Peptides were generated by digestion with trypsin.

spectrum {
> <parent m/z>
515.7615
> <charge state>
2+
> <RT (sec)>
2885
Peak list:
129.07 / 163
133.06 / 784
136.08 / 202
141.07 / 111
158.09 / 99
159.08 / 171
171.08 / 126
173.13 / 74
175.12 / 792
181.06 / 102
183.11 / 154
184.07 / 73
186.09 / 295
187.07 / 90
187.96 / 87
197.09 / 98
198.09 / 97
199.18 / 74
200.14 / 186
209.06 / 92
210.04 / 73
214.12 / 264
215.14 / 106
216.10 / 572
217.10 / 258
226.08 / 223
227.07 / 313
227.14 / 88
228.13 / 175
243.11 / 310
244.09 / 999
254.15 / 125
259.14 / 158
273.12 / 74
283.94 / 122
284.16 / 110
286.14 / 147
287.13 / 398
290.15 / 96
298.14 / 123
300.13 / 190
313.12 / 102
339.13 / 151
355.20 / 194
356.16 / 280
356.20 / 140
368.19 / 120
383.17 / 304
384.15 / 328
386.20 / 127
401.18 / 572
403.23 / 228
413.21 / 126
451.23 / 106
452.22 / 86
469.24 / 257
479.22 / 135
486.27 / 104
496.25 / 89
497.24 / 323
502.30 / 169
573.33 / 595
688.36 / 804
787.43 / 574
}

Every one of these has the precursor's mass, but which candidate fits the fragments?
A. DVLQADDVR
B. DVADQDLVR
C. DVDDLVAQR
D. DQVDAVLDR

Chosen: D (DQVDAVLDR). Count the b and y ions that match: 1 for A, 3 for B, 1 for C and 8 for D.

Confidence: confident, 99%
Interpreted peaks: {"158.09": "y1-NH3", "175.12": "y1", "216.10": "a2", "226.08": "b2-H2O", "227.07": "b2-NH3", "244.09": "b2", "273.12": "y2-NH3", "286.14": "int. VDA", "290.15": "y2", "386.20": "y3-NH3", "403.23": "y3", "502.30": "y4", "573.33": "y5", "688.36": "y6", "787.43": "y7"}